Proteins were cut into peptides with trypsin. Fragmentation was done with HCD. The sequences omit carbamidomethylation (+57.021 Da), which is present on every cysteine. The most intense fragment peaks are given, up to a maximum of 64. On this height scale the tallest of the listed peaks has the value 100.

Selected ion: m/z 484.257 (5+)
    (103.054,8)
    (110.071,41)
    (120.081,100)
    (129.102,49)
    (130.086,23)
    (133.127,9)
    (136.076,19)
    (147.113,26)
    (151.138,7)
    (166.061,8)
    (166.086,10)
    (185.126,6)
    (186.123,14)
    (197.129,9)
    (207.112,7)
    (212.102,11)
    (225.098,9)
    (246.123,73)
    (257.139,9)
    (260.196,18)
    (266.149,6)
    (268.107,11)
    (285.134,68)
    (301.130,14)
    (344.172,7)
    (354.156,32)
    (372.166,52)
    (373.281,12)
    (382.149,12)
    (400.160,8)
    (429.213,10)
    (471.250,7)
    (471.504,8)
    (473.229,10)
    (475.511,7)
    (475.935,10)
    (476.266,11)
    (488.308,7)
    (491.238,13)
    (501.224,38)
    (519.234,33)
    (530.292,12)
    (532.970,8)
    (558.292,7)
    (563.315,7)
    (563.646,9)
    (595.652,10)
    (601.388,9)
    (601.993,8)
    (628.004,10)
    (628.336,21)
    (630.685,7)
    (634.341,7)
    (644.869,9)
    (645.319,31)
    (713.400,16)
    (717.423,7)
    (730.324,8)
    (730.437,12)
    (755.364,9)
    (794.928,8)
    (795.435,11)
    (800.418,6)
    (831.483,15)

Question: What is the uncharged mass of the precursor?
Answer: 2416.249 Da, i.e. (m/z − 1.00728) × 5.

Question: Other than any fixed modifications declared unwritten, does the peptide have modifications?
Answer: Negative.

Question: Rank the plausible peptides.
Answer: FHSFPNVYHELSKTELDILK
Posterior probability: 99%

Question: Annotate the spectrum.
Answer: 120.081 -> immonium F; 285.134 -> b2; 372.166 -> b3; 129.102 -> y1-H2O; 110.071 -> immonium H; 501.224 -> b4-H2O; 519.234 -> b4; 354.156 -> b3-H2O; 147.113 -> y1; 130.086 -> y1-NH3; 136.076 -> immonium Y; 260.196 -> y2; 713.400 -> y12^2+; 831.483 -> y7; 301.130 -> int YH; 491.238 -> a4; 373.281 -> y3; 530.292 -> y13^3+; 730.437 -> y6; 795.435 -> y13^2+ M+1; 476.266 -> y12^3+ M+1; 212.102 -> int PN; 475.935 -> y12^3+; 225.098 -> int HS; 644.869 -> y11^2+; 601.388 -> y5; 257.139 -> a2; 563.646 -> y14^3+ M+1; 794.928 -> y13^2+; 730.324 -> b6; 563.315 -> y14^3+; 488.308 -> y4; 344.172 -> a3

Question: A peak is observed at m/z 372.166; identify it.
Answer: m/z 372.166 is b3: the first 3 residues (FHS), charge 1+.

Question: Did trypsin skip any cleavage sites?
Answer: 1, on the C-terminal side of K13.

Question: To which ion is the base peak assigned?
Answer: The peak at m/z 120.081 is assigned to immonium F, which represents the immonium ion of phenylalanine.

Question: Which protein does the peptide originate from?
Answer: Lysophospholipase-like protein 1 (LYPLAL1, Q5VWZ2), residues 203 to 222.